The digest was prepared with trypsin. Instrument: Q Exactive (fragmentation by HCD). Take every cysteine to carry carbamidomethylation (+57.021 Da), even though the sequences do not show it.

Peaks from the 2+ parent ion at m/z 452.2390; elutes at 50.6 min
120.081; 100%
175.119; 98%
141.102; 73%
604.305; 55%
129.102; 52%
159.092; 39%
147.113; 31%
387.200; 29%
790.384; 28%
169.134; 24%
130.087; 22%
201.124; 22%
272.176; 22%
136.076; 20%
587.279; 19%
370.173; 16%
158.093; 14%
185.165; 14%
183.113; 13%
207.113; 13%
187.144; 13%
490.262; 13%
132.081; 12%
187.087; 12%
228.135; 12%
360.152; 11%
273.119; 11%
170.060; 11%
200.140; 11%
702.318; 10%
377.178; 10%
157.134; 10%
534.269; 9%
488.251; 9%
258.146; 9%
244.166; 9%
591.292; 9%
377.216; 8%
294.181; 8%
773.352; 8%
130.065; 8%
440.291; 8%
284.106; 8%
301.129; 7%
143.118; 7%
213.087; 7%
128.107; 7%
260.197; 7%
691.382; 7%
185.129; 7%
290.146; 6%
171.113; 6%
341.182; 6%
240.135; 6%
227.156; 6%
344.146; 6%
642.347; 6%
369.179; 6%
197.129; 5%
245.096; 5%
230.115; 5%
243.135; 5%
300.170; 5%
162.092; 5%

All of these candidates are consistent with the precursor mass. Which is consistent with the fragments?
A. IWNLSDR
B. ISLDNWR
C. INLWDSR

Result: A, IWNLSDR. Matched b and y ions by option: 7 for A, 3 for B and 4 for C.

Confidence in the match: 0.99
Interpreted peaks:
mz,ion
158.093,y1-NH3+
159.092,Imm-W
175.119,y1+
272.176,a2+
273.119,y2-NH3+
290.146,y2+
300.170,b2+
360.152,y3-NH3+
377.178,y3+
490.262,y4+
587.279,y5-NH3+
604.305,y5+
773.352,y6-NH3+
790.384,y6+